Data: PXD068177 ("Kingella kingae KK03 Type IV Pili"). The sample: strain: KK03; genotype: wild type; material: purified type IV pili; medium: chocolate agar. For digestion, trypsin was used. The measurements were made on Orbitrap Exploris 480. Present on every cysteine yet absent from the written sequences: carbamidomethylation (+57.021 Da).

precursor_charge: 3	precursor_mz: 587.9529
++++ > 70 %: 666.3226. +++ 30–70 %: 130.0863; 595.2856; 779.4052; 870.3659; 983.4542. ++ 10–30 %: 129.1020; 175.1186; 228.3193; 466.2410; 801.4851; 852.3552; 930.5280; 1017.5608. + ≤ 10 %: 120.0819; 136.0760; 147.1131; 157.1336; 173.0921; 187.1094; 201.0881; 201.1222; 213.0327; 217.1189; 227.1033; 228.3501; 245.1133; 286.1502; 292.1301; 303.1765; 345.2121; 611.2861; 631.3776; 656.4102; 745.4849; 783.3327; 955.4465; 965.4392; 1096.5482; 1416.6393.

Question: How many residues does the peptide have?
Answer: 15 residues in total.

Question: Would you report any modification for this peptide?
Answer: No modification to report.

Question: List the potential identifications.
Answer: KFGYDGDSLLAEYQR
Estimated probability: 99%

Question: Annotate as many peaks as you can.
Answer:
- y5, 666.3226
- y6, 779.4052
- y4, 595.2856
- b9, 983.4542
- b8, 870.3659
- y3, 466.2410
- b8-H2O, 852.3552
- y1, 175.1186
- Y immonium, 136.0760
- y2-NH3, 286.1502
- internal SL, 201.1222
- b5, 611.2861
- b9-H2O, 965.4392
- y2, 303.1765
- b7, 783.3327
- internal AE, 201.0881
- internal AE-CO, 173.0921
- b10, 1096.5482
- internal YQ, 292.1301
- F immonium, 120.0819

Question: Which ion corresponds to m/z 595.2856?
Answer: m/z 595.2856 is due to y4, that is, the last 4 residues (EYQR), charge 1+.

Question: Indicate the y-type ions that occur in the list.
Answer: y1, y2, y3, y4, y5 and y6.

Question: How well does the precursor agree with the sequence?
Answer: Taking 587.9529 as the calculated m/z, the error equals -0.1 ppm.

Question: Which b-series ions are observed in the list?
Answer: b5, b7, b8, b9 and b10.